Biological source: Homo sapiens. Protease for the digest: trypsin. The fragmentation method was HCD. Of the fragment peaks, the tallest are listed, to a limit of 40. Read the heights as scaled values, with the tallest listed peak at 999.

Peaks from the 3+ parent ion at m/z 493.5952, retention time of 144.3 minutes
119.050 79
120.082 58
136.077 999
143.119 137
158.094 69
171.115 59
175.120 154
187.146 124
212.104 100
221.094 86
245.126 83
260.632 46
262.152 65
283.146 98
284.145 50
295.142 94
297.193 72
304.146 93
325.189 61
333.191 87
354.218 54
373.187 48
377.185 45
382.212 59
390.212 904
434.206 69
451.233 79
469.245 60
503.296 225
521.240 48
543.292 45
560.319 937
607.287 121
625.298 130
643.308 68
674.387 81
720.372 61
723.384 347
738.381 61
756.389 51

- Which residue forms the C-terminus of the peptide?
  Arginine, i.e. R.

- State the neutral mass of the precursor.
  Neutral mass: 1477.764 Da; formula: (m/z − 1.00728) × 3.

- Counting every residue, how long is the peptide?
  The peptide has 16 residues.

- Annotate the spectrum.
  immonium Y: 136.077
internal-GL-28: 143.119
y1-17: 158.094
internal-GL: 171.115
y1: 175.120
b3: 212.104
internal-YG: 221.094
y2-17: 245.126
y2: 262.152
a4: 297.193
b4: 325.189
y3: 333.191
a5: 354.218
y4-17: 373.187
b5: 382.212
y4: 390.212
b6-18: 451.233
b6: 469.245
y5: 503.296
y6-17: 543.292
y6: 560.319
b8-18: 625.298
b8: 643.308
y7: 723.384
b9-18: 738.381
b9: 756.389

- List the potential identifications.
  PGGLGSSSLYGLGASR (99%)

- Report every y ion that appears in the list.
  y1, y2, y3, y4, y5, y6 and y7.

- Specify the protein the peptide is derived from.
  Keratin, type II cytoskeletal 7 (KRT7, P08729), residues 31 to 46.

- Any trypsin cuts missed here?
  None were missed.